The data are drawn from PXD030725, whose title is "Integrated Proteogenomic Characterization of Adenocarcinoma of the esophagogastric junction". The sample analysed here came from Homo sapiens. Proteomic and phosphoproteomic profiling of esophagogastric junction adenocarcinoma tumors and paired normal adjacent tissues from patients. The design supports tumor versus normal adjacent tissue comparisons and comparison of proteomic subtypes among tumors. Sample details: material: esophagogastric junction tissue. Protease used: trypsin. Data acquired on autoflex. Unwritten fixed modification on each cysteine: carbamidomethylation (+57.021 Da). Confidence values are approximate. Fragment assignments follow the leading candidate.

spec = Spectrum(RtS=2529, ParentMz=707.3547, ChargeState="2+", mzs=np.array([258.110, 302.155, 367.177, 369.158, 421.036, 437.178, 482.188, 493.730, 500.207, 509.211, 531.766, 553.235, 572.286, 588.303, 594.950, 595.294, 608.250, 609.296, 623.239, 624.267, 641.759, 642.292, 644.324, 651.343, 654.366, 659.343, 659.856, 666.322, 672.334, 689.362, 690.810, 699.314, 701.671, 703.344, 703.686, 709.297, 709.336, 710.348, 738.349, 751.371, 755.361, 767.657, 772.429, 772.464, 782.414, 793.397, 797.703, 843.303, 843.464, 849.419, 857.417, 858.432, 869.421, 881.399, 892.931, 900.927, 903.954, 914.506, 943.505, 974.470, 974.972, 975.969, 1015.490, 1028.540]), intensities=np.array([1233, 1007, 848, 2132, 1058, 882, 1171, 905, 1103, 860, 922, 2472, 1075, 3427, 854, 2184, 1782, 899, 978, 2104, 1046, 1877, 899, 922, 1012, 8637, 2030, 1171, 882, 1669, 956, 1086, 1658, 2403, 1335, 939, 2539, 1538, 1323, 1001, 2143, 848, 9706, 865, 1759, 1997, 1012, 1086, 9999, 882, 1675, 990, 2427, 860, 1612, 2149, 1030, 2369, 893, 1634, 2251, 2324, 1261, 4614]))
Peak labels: y5+ 588.303, y6+ +A 659.343, y7+ +L 772.429, y8+ +A 843.464, y9+ +A 914.506, y10+ +N 1028.540, b2+ +EQ 258.110, b4+ +QN 500.207, b6+ +AA 642.292, b7+ +L 755.361, b4-H2O+ 482.188, b5-H2O+ 553.235, b6-H2O+ 624.267, b7-NH3+ 738.349
Suggested sequence: EQQNAALAAEVNR
Estimated confidence: high, 99%
Mods: none; Chemical formula: C57H96N20O22; Precursor error: -4.2 ppm; Bonds covered: 7 of 12; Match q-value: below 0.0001; Protein match: Desmin (DES, P17661); Protein positions: 130-142; Precursor neutral mass: 1412.695 Da; Peptide ends: one end was not made by the enzyme